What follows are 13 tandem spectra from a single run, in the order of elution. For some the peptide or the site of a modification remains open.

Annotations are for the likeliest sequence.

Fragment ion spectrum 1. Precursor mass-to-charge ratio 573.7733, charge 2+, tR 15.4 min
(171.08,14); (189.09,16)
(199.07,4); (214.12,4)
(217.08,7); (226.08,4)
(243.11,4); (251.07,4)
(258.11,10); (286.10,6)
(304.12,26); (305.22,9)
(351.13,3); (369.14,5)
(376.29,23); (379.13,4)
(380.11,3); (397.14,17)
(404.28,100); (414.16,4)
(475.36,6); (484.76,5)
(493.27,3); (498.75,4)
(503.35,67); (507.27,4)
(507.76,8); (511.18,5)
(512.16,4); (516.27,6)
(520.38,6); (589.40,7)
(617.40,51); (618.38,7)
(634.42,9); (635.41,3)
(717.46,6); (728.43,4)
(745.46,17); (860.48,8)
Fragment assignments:
  404.28 b1
  503.35 b2
  617.40 b3
  304.12 y3-98
  376.29 a1
  745.46 b4
  189.09 y2-98
  305.22 whole tag
  860.48 b5
  589.40 a3
  475.36 a2
  717.46 a4
  243.11 int. NQ
  214.12 int. VN
  728.43 b4-17
Putative peptide: [+304.2071]-VVNQDS[+79.9663]T
Match probability: 65%
Close rivals: [+304.2071]-VVNQDST[+79.9663] (35%)

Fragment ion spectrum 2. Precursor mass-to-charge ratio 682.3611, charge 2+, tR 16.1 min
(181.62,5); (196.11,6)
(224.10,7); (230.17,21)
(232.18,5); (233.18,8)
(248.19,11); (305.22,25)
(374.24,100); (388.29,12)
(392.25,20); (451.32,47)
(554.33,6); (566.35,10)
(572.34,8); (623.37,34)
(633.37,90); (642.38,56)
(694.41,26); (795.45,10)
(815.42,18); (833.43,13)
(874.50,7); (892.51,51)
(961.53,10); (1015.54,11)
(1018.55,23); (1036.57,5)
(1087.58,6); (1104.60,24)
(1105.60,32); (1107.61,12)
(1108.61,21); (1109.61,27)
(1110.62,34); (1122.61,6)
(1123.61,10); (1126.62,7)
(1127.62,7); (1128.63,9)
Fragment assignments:
  633.37 prec-98(2+)
  892.51 y6
  451.32 y1
  623.37 y3
  694.41 y4
  305.22 whole tag
  815.42 b6-98
  795.45 y5
  566.35 y2
  572.34 b3-98
  874.50 y6-18
Putative peptide: [+304.2071]-S[+79.9663]PTAGDK[+304.2071]
Match probability: 99%

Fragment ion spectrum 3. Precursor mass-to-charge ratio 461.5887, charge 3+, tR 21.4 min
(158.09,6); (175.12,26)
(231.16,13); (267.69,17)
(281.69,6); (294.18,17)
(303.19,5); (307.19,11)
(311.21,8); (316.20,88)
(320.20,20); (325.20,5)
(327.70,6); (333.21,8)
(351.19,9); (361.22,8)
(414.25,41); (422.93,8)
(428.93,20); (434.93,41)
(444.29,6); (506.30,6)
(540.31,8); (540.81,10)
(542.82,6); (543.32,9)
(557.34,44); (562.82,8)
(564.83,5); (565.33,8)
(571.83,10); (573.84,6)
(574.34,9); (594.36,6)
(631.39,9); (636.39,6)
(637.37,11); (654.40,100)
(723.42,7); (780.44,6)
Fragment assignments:
  654.40 y6
  316.20 b3-98(2+)
  557.34 y5
  175.12 y1
  428.93 prec-98(3+)
  294.18 int. PPV
  231.16 b1(2+)
  637.37 y6-17
  631.39 b3-98
  540.31 y5-17
  361.22 y3
  723.42 y7-98
  281.69 b2(2+)
  327.70 y6(2+)
  636.39 y6-18
  506.30 b7-98(2+)
  158.09 y1-17
Putative peptide: [+304.2071]-RTS[+79.9663]PPVSVR
Match probability: 98%

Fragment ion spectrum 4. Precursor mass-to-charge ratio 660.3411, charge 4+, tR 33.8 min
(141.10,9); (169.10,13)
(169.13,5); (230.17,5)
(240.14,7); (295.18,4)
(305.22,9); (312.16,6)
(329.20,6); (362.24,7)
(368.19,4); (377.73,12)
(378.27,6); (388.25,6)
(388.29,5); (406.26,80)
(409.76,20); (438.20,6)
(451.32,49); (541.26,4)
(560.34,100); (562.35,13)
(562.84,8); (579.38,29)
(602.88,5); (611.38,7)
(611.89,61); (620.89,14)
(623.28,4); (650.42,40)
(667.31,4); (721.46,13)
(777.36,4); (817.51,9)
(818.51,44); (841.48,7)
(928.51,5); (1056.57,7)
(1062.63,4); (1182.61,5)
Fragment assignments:
  560.34 b3
  406.26 b1
  451.32 y1
  818.51 y5
  650.42 y3
  579.38 y2
  409.76 y5(2+)
  721.46 y4
  169.10 int. PA
  562.35 y2-17
  141.10 int. PA-28
  305.22 whole tag
  1056.57 b8
  841.48 b6
  240.14 int. PAA
  312.16 int. PVD
  378.27 a1
  1182.61 b10-98
  928.51 b7
  368.19 int. QPAA
  541.26 int. PVDTQ
Putative peptide: [+304.2071]-TPGPPSSQGS[+79.9663]PVDTQPAAQK[+304.2071]
Match probability: 95%

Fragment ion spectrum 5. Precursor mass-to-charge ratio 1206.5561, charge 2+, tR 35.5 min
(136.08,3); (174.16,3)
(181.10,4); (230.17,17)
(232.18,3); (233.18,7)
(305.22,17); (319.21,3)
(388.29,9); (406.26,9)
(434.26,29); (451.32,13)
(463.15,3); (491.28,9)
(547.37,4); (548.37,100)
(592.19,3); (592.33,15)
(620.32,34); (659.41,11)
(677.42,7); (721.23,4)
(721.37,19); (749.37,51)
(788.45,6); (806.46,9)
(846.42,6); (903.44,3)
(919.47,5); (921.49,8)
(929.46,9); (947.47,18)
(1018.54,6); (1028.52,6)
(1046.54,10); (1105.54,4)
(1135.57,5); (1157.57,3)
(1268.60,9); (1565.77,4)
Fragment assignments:
  548.37 y2
  749.37 b4
  620.32 b3
  434.26 b1
  721.37 a4
  947.47 b6
  305.22 whole tag
  592.33 a3
  451.32 y1
  659.41 y3-18
  1046.54 b7
  806.46 y4
  491.28 b2
  406.26 a1
  1268.60 y8-98
  929.46 b6-18
  921.49 y5
  677.42 y3
  1028.52 b7-18
  1018.54 a7
  846.42 b5
  788.45 y4-18
  919.47 a6
  1105.54 y7-98
  1565.77 y11-98
  1157.57 prec-98(2+)
  136.08 Imm-Y
Putative peptide: [+304.2071]-EGEEPTVYS[+79.9663]DDEEPK[+304.2071]
Match probability: 99%

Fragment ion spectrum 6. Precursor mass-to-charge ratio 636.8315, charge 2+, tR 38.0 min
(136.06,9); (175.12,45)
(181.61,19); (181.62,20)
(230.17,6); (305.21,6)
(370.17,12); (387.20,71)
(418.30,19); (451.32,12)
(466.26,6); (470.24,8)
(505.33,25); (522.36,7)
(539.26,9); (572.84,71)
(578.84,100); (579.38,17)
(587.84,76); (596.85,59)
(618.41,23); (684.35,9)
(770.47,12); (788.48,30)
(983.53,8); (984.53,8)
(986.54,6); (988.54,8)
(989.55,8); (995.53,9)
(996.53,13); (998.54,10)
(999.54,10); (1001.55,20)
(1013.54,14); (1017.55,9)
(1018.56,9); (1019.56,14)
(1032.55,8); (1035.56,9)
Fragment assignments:
  587.84 prec-98(2+)
  387.20 y3
  175.12 y1
  788.48 b5-98
  505.33 b2
  618.41 b3
  418.30 b1
  370.17 y3-17
  470.24 y4-98
  305.21 whole tag
Putative peptide: [+304.2071]-LSIST[+79.9663]PDR
Match probability: 95%

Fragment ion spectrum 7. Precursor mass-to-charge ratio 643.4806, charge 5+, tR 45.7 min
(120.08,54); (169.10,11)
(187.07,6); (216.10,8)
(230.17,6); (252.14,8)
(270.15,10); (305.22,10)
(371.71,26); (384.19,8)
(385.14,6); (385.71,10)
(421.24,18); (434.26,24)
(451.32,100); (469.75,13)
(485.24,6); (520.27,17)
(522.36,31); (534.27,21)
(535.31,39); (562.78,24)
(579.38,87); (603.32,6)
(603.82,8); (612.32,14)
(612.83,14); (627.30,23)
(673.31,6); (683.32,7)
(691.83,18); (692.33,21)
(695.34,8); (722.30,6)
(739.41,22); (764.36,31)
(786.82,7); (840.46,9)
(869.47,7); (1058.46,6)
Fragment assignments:
  451.32 y1
  579.38 y3
  120.08 Imm-F
  535.31 b2
  522.36 y2
  764.36 b4-98
  434.26 b1
  739.41 y4
  612.83 y9(2+) 13C
  612.32 y9(2+)
  169.10 int. PA
  270.15 int. PAT
  305.22 whole tag
  840.46 y5
  384.19 int. PATN
  695.34 b3
  252.14 int. PAT-18
  603.82 y9-17(2+)
  216.10 int. TN
  187.07 int. EG
  485.24 int. PATNT
  603.32 y9-18(2+)
  1058.46 b6
Putative peptide: [+304.2071]-ETC[+57.0215]S[+79.9663]PVSEGEEFSS[+79.9663]PATNTC[+57.0215]GAK[+304.2071]
Match probability: 55%
Close rivals: [+304.2071]-ETC[+57.0215]S[+79.9663]PVS[+79.9663]EGEEFSSPATNTC[+57.0215]GAK[+304.2071] (25%); [+304.2071]-ETC[+57.0215]S[+79.9663]PVSEGEEFS[+79.9663]SPATNTC[+57.0215]GAK[+304.2071] (15%)

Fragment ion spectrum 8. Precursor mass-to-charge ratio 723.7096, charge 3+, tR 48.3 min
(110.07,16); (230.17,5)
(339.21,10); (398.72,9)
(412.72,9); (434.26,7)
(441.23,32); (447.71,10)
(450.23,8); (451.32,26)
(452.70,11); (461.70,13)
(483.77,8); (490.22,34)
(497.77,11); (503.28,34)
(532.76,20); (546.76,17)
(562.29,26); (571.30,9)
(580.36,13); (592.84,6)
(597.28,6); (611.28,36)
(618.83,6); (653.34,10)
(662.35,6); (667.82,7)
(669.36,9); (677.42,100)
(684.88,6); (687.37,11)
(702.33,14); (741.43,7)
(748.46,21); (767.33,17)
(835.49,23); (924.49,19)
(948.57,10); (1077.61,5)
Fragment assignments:
  677.42 y3
  611.28 b8(2+)
  490.22 b6(2+)
  503.28 b2-98
  441.23 b6-98(2+)
  562.29 b8-98(2+)
  451.32 y1
  835.49 y5
  748.46 y4
  767.33 b4-18
  546.76 b7(2+)
  110.07 Imm-H
  702.33 b10-18(2+)
  580.36 y2
  461.70 b5(2+)
  452.70 b5-18(2+)
  687.37 b4-98
  497.77 b7-98(2+)
  339.21 y3(2+)
  948.57 y6
  412.72 b5-98(2+)
  667.82 b9(2+)
  434.26 b1
  662.35 b10-98(2+)
  618.83 b9-98(2+)
  1077.61 y7
Putative peptide: [+304.2071]-ES[+79.9663]PSHGLELSAPEK[+304.2071]
Match probability: 98%

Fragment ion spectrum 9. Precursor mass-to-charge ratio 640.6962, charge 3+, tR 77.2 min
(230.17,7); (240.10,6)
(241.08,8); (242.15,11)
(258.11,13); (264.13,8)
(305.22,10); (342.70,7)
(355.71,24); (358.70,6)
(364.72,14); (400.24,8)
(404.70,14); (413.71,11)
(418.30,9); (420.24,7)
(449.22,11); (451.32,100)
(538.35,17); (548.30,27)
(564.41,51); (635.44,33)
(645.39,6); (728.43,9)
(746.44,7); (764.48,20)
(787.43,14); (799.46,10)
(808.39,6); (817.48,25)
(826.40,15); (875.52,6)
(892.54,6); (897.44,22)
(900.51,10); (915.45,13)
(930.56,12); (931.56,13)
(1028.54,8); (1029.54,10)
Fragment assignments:
  451.32 y1
  564.41 y2
  635.44 y3
  817.48 b6-98
  897.44 b6-18
  764.48 y4
  826.40 b5-18
  258.11 int. QE
  915.45 b6
  931.56 b7-98 13C
  930.56 b7-98
  242.15 int. LQ
  305.22 whole tag
  1029.54 b7 13C
  418.30 b1
  1028.54 b7
  746.44 b5-98
  875.52 y5-17
  645.39 b4-98
  240.10 int. QE-18
  892.54 y5
Putative peptide: [+304.2071]-IS[+79.9663]GTTALQEALK[+304.2071]
Match probability: 75%
Close rivals: [+304.2071]-ISGT[+79.9663]TALQEALK[+304.2071] (20%)

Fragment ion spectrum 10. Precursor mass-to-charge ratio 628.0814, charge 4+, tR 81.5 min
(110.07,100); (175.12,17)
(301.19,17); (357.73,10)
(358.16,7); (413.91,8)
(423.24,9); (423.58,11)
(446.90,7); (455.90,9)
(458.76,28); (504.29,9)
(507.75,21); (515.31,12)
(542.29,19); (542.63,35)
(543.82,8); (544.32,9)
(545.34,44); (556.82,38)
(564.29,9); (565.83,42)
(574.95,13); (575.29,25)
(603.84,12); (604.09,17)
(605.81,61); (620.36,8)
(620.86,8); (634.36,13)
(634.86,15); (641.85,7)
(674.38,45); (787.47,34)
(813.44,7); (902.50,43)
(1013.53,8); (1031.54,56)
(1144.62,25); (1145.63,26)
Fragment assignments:
  110.07 Imm-H
  605.81 b8-18(2+)
  1031.54 y9
  674.38 y6
  545.34 y5
  902.50 y8
  565.83 b8-98(2+)
  787.47 y7
  458.76 b6-98(2+)
  1145.63 y10 13C
  575.29 b12(3+) 13C
  1144.62 y10
  507.75 b6(2+)
  175.12 y1
  301.19 b3-98(2+)
  634.86 b9-98(2+) 13C
  634.36 b9-98(2+)
  574.95 b12(3+)
  515.31 b7-98(2+)
  357.73 b4-98(2+)
  564.29 b7(2+)
  455.90 b9(3+)
  1013.53 y9-18
  358.16 int. LED
Putative peptide: [+304.2071]-RAS[+79.9663]LSDLTHLEDIEGLTVR
Match probability: 98%

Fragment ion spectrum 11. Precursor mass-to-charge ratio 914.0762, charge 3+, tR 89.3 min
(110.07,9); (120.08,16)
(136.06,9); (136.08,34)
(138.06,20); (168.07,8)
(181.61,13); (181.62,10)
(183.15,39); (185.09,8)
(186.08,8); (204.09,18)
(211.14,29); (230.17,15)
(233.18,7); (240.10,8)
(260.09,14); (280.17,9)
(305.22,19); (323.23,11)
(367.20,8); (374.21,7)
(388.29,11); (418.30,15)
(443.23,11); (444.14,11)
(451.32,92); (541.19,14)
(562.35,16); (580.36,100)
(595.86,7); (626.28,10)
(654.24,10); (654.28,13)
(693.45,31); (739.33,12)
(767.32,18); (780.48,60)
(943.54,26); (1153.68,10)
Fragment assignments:
  580.36 y2
  451.32 y1
  780.48 y4
  183.15 int. PI-28
  136.08 Imm-Y
  693.45 y3
  211.14 int. PI
  943.54 y5
  305.22 whole tag
  767.32 b8-98
  120.08 Imm-F
  562.35 y2-18
  260.09 int. SGD
  654.24 b7-98
  1153.68 y7
  185.09 int. SP
  240.10 b3-18
  374.21 int. PLY
Putative peptide: [+42.0106]-ASGDDS[+79.9663]PIFEDDESPLYSLEK[+304.2071]
Match probability: 60%
Close rivals: [+42.0106]-ASGDDSPIFEDDES[+79.9663]PLYSLEK[+304.2071] (20%); [+42.0106]-AS[+79.9663]GDDSPIFEDDESPLYSLEK[+304.2071] (10%)

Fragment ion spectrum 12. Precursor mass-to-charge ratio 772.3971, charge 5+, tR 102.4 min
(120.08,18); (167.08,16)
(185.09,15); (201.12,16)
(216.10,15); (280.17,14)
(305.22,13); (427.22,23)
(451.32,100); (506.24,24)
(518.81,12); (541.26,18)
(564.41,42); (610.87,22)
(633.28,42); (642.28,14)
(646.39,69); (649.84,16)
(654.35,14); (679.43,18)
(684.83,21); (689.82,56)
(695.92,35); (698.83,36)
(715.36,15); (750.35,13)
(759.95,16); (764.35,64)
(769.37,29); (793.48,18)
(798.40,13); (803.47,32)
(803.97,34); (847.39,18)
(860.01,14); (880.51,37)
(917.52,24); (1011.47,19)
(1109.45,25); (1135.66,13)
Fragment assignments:
  451.32 y1
  764.35 b11(2+)
  689.82 b10-18(2+)
  633.28 b9-18(2+)
  564.41 y2
  880.51 y5
  698.83 b10(2+)
  427.22 int. PSLE
  847.39 b13-18(2+)
  679.43 y3
  793.48 y4
  541.26 int. PSLEN
  167.08 int. PS-18
  201.12 int. SL
  649.84 b10-98(2+)
  715.36 b11-98(2+)
  185.09 int. PS
  216.10 int. SQ
  642.28 b9(2+)
  654.35 int. PSLENL
  1135.66 y8
  305.22 whole tag
Putative peptide: [+304.2071]-RSYSSSS[+79.9663]GSLMPSLENLDLSQVAAISNDLK[+304.2071]
Match probability: 20%
Close rivals: [+304.2071]-RSYSSS[+79.9663]SGSLMPSLENLDLSQVAAISNDLK[+304.2071] (20%); [+304.2071]-RSYSS[+79.9663]SSGSLMPSLENLDLSQVAAISNDLK[+304.2071] (15%); [+304.2071]-RSYSSSSGS[+79.9663]LMPSLENLDLSQVAAISNDLK[+304.2071] (15%); another sequence or form (30%)

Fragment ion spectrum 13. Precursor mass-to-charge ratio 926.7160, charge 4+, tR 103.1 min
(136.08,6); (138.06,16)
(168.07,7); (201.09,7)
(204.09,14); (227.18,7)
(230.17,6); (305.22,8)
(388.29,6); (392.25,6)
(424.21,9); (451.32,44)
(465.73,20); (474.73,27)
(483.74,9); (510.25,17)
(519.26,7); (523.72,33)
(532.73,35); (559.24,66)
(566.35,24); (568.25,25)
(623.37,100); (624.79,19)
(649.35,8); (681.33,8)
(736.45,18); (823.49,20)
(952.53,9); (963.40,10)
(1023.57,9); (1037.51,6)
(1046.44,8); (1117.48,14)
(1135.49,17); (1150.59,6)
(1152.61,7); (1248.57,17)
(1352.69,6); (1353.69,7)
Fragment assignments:
  623.37 y3
  451.32 y1
  566.35 y2
  823.49 y5
  736.45 y4
  1135.49 b8
  1248.57 b9
  1117.48 b8-18
  963.40 b6
  952.53 y6
  1023.57 y7
  305.22 whole tag
  1046.44 b7-18
  649.35 b4-98
  201.09 int. AE
  1353.69 y10 13C
  1152.61 y8
  227.18 int. LL
  136.08 Imm-Y
  1150.59 b9-98
  392.25 b1
  1037.51 b8-98
  1352.69 y10
Putative peptide: [+304.2071]-SSS[+79.9663]TTDTALLLADGSSAYLLAEEAESIGDK[+304.2071]
Match probability: 35%
Close rivals: [+304.2071]-SS[+79.9663]STTDTALLLADGSSAYLLAEEAESIGDK[+304.2071] (35%); [+304.2071]-SSST[+79.9663]TDTALLLADGSSAYLLAEEAESIGDK[+304.2071] (10%); [+304.2071]-SSSTT[+79.9663]DTALLLADGSSAYLLAEEAESIGDK[+304.2071] (5%)

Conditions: The biological material was derived from Mus musculus. The study tests whether chronic continuous hypoxia (11% oxygen) prevents neurodegeneration in a mouse Parkinson's disease model made by intrastriatal injection of alpha-synuclein preformed fibrils, with alpha-synuclein monomer as the control. Substantia nigra proteomes and phosphoproteomes from four groups (monomer or fibril injection, each under normoxia or hypoxia) were quantified by TMTpro multiplexing. Conditions of this sample: strain: C57BL/6J; material: substantia nigra; extract: phosphopeptide enrichment (Fe-NTA); method: TMTpro multiplex, Orbitrap LC-MS/MS; mixed conditions: alpha-synuclein monomer or preformed fibril injection, normoxia (21% oxygen) or hypoxia (11% oxygen). Digestion enzyme: trypsin. Fragmentation | HCD.